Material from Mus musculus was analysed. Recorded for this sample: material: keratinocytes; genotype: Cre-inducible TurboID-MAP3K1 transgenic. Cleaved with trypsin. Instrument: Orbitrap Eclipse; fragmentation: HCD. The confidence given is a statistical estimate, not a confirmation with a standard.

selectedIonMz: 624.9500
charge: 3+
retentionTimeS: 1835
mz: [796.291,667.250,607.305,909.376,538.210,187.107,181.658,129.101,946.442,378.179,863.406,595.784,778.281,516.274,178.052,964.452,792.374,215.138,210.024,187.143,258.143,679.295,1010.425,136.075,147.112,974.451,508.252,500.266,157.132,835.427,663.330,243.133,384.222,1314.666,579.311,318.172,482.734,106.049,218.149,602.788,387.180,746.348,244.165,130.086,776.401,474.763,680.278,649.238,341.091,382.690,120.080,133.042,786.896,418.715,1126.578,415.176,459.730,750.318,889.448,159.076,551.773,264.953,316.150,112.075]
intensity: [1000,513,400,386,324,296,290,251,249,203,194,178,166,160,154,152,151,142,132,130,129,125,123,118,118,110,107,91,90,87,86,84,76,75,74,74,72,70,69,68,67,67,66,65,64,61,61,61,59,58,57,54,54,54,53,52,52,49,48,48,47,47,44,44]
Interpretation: LAK[Carboxymethyl]EYEATLEEC[Carbamidomethyl]C[Carbamidomethyl]AK (confidence 50%) or other (confidence 50%)
Measured neutral mass: 1871.828 Da
Identified fragments: 129.101 y1-H2O+ | 130.086 y1-NH3+ | 133.042 C(cam) immonium | 136.075 Y immonium | 147.112 y1+ | 157.132 a2+ | 187.143 TL-CO internal | 215.138 TL internal | 218.149 y2+ | 243.133 LE internal | 258.143 AK[Carboxymethyl] internal | 316.150 K[Carboxymethyl]E internal | 378.179 y3+ | 482.734 b8++ | 500.266 b4+ | 538.210 y4+ | 649.238 y5-H2O+ | 663.330 b5+ | 667.250 y5+ | 778.281 y6-H2O+ | 792.374 b6+ | 796.291 y6+ | 863.406 b7+ | 909.376 y7+ | 946.442 b8-H2O+ | 964.452 b8+ | 1010.425 y8+